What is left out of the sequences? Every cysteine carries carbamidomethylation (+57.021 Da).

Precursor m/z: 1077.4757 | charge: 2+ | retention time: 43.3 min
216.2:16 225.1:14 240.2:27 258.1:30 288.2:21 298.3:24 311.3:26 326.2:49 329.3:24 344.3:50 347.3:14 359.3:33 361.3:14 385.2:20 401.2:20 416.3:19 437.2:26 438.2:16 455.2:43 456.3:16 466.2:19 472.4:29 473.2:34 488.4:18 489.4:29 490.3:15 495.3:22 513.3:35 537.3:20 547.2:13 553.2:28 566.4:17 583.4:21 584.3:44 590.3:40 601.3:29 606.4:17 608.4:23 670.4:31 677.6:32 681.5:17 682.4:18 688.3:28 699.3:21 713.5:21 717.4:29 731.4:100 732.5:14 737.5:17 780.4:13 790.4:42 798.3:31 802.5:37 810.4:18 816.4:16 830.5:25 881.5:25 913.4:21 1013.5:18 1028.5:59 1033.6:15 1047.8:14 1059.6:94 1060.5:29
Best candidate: [Acetyl]-EATEQSQPAAAPEAPASEQAE (90%)
Modifications: acetylation on the N-terminus; Formula: C88H136N24O39; Theoretical neutral mass: 2152.9397 Da; Share of listed intensity explained: 36%; Bonds covered: 10 of 20; Neutral mass: 2152.937 Da; Order taken from the database: E1-T3, P12-E13, P15-E18, Q19-E21
Peak identities:
225.1	b2-H2O
326.2	b3-H2O
344.3	b3
347.3	y3
455.2	b4-H2O
456.3	b4-H2O 13C
473.2	b4
583.4	b5-H2O
584.3	b5-NH3
601.3	b5
670.4	b6-H2O
688.3	b6
731.4	y7
732.5	y7 13C
802.5	y8
816.4	b7
913.4	b8
1028.5	y10

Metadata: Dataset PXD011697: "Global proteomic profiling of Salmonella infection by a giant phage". The study asks whether mass spectrometry can characterise the proteome of the giant Salmonella phage SPN3US during liquid infection of Salmonella Typhimurium. Cultures were infected with phage or mock-infected with buffer and sampled at several time points after infection. Whole-cell proteins were separated by SDS-PAGE and each lane was cut into slices for LC-MS/MS. Experimental condition: organism: Salmonella enterica serovar Typhimurium; material: cells; medium: M9CA medium with glucose. Enzymatic digestion was performed using trypsin. Acquisition instrument: Orbitrap Fusion Lumos. Fragment tolerance: 0.5 m/z.